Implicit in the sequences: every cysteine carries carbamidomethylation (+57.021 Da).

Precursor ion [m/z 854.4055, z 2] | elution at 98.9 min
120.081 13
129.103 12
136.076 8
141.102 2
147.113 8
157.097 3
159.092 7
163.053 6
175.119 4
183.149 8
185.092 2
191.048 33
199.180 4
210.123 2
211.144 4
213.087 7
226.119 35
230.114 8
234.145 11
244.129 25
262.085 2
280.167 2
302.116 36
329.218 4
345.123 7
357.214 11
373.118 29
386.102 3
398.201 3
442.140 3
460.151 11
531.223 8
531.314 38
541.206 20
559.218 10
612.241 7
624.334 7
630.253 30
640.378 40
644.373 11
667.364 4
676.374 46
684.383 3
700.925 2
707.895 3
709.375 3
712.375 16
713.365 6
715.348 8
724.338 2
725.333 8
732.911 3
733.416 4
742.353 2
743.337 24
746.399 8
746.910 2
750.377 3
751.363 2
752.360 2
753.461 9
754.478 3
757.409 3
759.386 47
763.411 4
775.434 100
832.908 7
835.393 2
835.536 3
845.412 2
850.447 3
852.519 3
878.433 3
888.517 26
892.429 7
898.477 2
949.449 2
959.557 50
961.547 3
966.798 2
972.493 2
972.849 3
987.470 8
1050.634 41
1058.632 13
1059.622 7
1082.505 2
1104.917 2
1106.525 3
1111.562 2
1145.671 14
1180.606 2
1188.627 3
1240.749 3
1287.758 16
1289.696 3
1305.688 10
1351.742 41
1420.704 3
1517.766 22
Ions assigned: {"147.11": "y1", "234.15": "y2", "531.31": "y5", "775.43": "y7", "888.52": "y8", "959.56": "y9", "1058.63": "y10", "1305.69": "y12", "1420.70": "y13", "1517.77": "y14", "759.39": "y14^2", "191.05": "b1", "129.10": "y1-H2O", "329.22": "y3-H2O", "750.38": "y14-H2O^2", "163.05": "a1", "373.12": "int(PDC)", "460.15": "int(PDCS)", "559.22": "int(PDCSV)", "630.25": "int(PDCSVA)", "120.08": "Imm-F"}
Peptide matches:
- [+43.0058]-M[+15.9949]PDCSVALPFPSISK - confident
Mods: carbamylation on the N-terminus and oxidation on M1; Chemical formula: C74H118N18O24S2; Explained intensity: 43%; Bond coverage: 10 of 14; Residues whose order the peaks leave open: C4-S5, P9-F10, P11-I13

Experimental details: Biological source: Homo sapiens. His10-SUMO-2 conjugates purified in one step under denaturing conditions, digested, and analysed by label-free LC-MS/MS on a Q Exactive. Experimental condition: strain: U2OS; treatment: hydroxyurea; time: 24 h; extract: His10-SUMO-2 conjugate purification (denaturing). Proteolysis: trypsin. Ion dissociation was performed by HCD.